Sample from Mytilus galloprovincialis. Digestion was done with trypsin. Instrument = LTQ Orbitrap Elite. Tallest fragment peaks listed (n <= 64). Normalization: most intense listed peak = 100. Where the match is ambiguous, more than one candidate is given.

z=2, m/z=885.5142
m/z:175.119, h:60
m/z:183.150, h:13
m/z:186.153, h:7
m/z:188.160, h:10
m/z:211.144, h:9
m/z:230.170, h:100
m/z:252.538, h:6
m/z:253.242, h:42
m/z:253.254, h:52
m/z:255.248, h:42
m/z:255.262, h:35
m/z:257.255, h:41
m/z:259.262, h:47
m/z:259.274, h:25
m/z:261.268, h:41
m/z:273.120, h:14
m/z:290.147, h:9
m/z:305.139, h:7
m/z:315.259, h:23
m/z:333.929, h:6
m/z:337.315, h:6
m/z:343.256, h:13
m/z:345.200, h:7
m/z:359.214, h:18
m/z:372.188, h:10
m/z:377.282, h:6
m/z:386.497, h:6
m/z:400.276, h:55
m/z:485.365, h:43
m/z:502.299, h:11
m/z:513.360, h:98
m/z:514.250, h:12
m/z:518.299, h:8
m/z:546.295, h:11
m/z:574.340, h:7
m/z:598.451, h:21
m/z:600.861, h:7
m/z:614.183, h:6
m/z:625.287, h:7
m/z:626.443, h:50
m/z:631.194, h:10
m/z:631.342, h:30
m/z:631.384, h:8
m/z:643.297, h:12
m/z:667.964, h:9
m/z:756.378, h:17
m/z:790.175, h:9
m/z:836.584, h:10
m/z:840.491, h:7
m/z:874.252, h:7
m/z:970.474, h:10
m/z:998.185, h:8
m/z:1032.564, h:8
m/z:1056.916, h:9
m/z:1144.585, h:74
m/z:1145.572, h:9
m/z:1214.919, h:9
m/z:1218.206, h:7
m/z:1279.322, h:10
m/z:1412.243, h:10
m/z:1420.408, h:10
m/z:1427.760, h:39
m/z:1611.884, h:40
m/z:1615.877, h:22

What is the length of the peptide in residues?
Its length is 14 residues.

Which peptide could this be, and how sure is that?
(tmt)-IGLIPLTSDEIVDR 99%

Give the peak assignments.
230.170: whole tag
513.360: b3
1144.585: y10
175.119: y1
400.276: b2
626.443: b4
485.365: a3
1427.760: y13
631.342: y5
315.259: a1
598.451: a4
273.120: y2-NH3
343.256: b1
514.250: int(PLTSD)
643.297: int(PLTSDE)
502.299: y4
836.584: b6
372.188: y3-NH3
290.147: y2

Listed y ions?
y1, y2, y4, y5, y10 and y13.